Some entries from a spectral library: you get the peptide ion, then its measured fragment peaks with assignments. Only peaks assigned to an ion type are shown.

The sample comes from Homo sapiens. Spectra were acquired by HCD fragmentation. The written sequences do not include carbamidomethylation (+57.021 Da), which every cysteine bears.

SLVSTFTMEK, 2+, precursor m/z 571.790
```
173.129[100.0] "a2"
843.392[55.9] "y7"
201.123[52.1] "b2"
942.460[44.4] "y8"
756.359[14.9] "y6"
508.244[12.9] "y4"
655.312[10.4] "y5"
407.195[10.1] "y3"
276.155[5.9] "y2"
258.145[5.6] "y2-H2O"
300.192[5.0] "b3"
437.203[4.5] "int(STFT)"
825.381[4.4] "y7-H2O"
120.081[4.1] "F immonium"
924.451[3.5] "y8-H2O"
187.108[3.5] "int(VS)"
147.113[3.1] "y1"
369.678[2.9] "y6-H2O++"
249.123[2.8] "int(TF)"
129.102[2.8] "y1-H2O"
233.096[2.4] "int(TM)"
362.140[2.4] "int(TME)"
159.113[2.4] "int(VS-CO)"
332.161[2.2] "int(TFT-H2O)"
231.113[2.2] "int(TF-H2O)"
221.129[2.1] "int(TF-CO)"
738.348[2.0] "y6-H2O"
130.086[1.8] "y1-NH3"
350.171[1.8] "int(TFT)"
261.090[1.7] "int(ME)"
205.101[1.3] "int(TM-CO)"
189.087[1.2] "int(ST)"
490.230[1.0] "y4-H2O"
```
Estimated confidence: high

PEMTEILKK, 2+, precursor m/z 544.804
```
129.102[100.0] "y1-H2O"
227.102[79.5] "b2"
199.108[76.9] "a2"
862.505[53.4] "y7"
147.113[46.5] "y1"
991.545[32.9] "y8"
130.086[24.3] "y1-NH3"
731.465[21.4] "y6"
358.141[21.2] "b3"
275.207[18.7] "y2"
588.228[16.9] "b5"
501.377[9.8] "y4"
344.179[9.3] "int(TEI)"
344.126[8.1] "int(EMT-H2O)"
475.219[7.7] "int(MTEI)"
362.138[6.9] "int(EMT)"
487.268[6.8] "y8-H2O++"
441.182[6.0] "b4-H2O"
388.294[5.6] "y3"
257.197[5.1] "y2-H2O"
```
Estimated confidence: high

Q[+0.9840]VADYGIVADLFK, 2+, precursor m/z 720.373
```
201.123[100.0] "a2"
692.397[95.2] "y6"
862.501[79.5] "y8"
397.171[47.6] "b4-H2O"
593.329[38.5] "y5"
136.075[36.9] "Y immonium"
1025.562[32.6] "y9"
211.108[32.3] "b2-H2O"
294.180[28.8] "y2"
229.118[28.2] "b2"
282.144[25.8] "b3-H2O"
407.265[25.7] "y3"
522.291[24.8] "y4"
187.071[24.4] "int(AD)"
1211.628[24.1] "y11"
617.257[22.7] "b6-H2O"
286.138[16.7] "int(VAD)"
805.487[14.3] "y7"
1140.596[12.9] "y10"
147.113[11.1] "y1"
129.102[10.9] "y1-H2O"
560.234[10.4] "b5-H2O"
300.155[6.6] "b3"
407.157[6.5] "int(ADYG)"
251.102[6.1] "int(DY-CO)"
120.081[5.9] "F immonium"
336.118[5.1] "int(DYG)"
399.225[4.8] "int(IVAD)"
279.097[4.8] "int(DY)"
130.086[4.5] "y1-NH3"
221.091[4.4] "int(YG)"
171.113[4.2] "int(VA)"
334.175[3.7] "int(YGI)"
504.279[3.3] "y4-H2O"
449.202[3.3] "int(VADY)"
447.225[3.2] "int(ADLF)"
350.133[3.1] "int(ADY)"
```
Estimated confidence: high

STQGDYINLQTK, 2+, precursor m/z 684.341
```
1051.539[100.0] "y9"
603.345[62.8] "y5"
581.798[50.1] "y10-H2O++ isotope"
581.295[47.3] "y10-H2O++"
716.428[42.8] "y6"
879.491[35.3] "y7"
171.076[33.3] "b2-H2O"
1162.572[27.7] "y10-NH3"
161.092[23.3] "a2"
248.160[23.1] "y2"
489.302[23.0] "y4"
189.086[22.9] "b2"
136.075[22.6] "Y immonium"
376.217[21.3] "y3"
994.521[19.9] "y8"
1179.603[16.2] "y10"
299.134[15.5] "b3-H2O"
359.189[15.0] "y3-NH3"
358.208[14.7] "y3-H2O"
586.319[10.7] "y5-NH3"
147.112[9.8] "y1"
301.113[9.6] "int(QGD)"
186.087[8.6] "int(QG)"
230.113[8.6] "int(TQ)"
212.103[8.0] "int(TQ-H2O)"
129.102[7.9] "y1-H2O"
675.338[7.4] "prec-H2O++"
228.133[6.8] "int(IN)"
374.166[5.9] "b4"
590.305[5.2] "y10++"
1033.526[5.1] "y9-H2O"
356.193[4.6] "int(NLQ)"
634.241[4.4] "b6-H2O"
489.192[4.4] "b5"
230.148[4.1] "y2-H2O"
471.182[4.0] "b5-H2O"
336.118[3.7] "int(GDY)"
699.403[2.3] "y6-NH3"
130.086[2.2] "y1-NH3"
632.318[2.2] "y11-NH3++"
317.146[2.1] "b3"
1161.585[2.0] "y10-H2O"
391.197[2.0] "int(YIN)"
402.160[1.9] "int(TQGD)"
765.340[1.7] "b7"
242.150[1.6] "int(LQ)"
977.484[1.4] "y8-NH3"
457.240[1.4] "int(NLQT)"
```
Estimated confidence: high

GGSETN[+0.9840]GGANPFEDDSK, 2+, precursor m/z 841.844
```
837.363[100.0] "y7"
1136.489[66.3] "y11"
832.838[47.6] "prec-H2O++"
951.408[43.0] "y8"
1251.515[33.4] "y12"
846.326[32.1] "b10"
547.199[27.2] "b6"
464.200[26.6] "y4"
1352.568[22.7] "y13"
313.115[21.2] "b4-H2O"
529.189[19.1] "b6-H2O"
714.270[18.5] "b9-H2O"
234.145[18.0] "y2"
1079.464[17.5] "y10"
732.280[17.0] "b9"
1022.442[16.2] "y9"
828.312[15.1] "b10-H2O"
593.241[13.9] "y5"
829.305[13.4] "b10-NH3"
414.164[12.8] "b5-H2O"
331.126[12.3] "b4"
432.174[12.1] "b5"
676.782[10.0] "y13++"
349.172[9.8] "y3"
784.822[9.0] "y15++"
1219.485[7.3] "b13"
1449.548[6.7] "b15"
586.212[6.7] "b7-H2O"
661.248[6.4] "b8"
740.311[6.4] "y6"
604.223[6.2] "b7"
217.082[5.8] "int(SE)"
1090.449[5.7] "b12"
643.228[5.4] "b8-H2O"
775.816[5.4] "y15-H2O++"
147.113[4.7] "y1"
184.072[2.7] "b3-H2O"
1334.524[2.7] "b14"
202.083[2.5] "b3"
199.072[2.5] "int(SE-H2O)"
303.130[2.4] "a4"
934.384[2.4] "y8-NH3"
1201.474[2.2] "b13-H2O"
575.235[2.0] "y5-H2O"
776.308[2.0] "y15-NH3++"
1073.419[1.9] "b12-NH3"
129.102[1.5] "y1-H2O"
819.352[1.5] "y7-H2O"
```
Estimated confidence: high